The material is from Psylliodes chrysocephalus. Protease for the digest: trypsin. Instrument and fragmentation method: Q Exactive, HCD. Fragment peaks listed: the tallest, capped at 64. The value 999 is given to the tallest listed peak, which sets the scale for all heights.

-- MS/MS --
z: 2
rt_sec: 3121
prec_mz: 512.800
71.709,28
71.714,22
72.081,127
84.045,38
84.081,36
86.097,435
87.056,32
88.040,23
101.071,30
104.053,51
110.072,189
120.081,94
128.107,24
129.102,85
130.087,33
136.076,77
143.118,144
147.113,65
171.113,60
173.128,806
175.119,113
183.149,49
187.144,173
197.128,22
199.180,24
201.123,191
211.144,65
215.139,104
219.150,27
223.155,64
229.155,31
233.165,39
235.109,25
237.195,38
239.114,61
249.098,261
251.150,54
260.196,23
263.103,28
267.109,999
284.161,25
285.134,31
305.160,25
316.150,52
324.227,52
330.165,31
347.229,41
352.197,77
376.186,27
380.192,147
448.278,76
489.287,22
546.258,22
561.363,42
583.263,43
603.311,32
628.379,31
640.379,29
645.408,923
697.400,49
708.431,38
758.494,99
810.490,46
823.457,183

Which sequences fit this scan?
[Acetyl]-SHIPIIFR (fairly high)

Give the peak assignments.
86.097 is Imm-L/I, 110.072 is Imm-H, 120.081 is Imm-F, 175.119 is y1, 183.149 is internal-IP-CO, 211.144 is internal-IP, 223.155 is internal-HI-CO, 239.114 is a2, 249.098 is b2-H2O, 251.150 is internal-HI, 267.109 is b2, 305.160 is y2-NH3, 324.227 is internal-IPI, 352.197 is a3, 380.192 is b3, 448.278 is y7^2, 628.379 is y5-NH3, 645.408 is y5, 758.494 is y6
Likely interfering peptide: SIDFITSLK (2+), giving 147.113 is y1, 201.123 is b2, 260.196 is y2, 316.150 is b3, 347.229 is y3, 561.363 is y5, 708.431 is y6, 823.457 is y7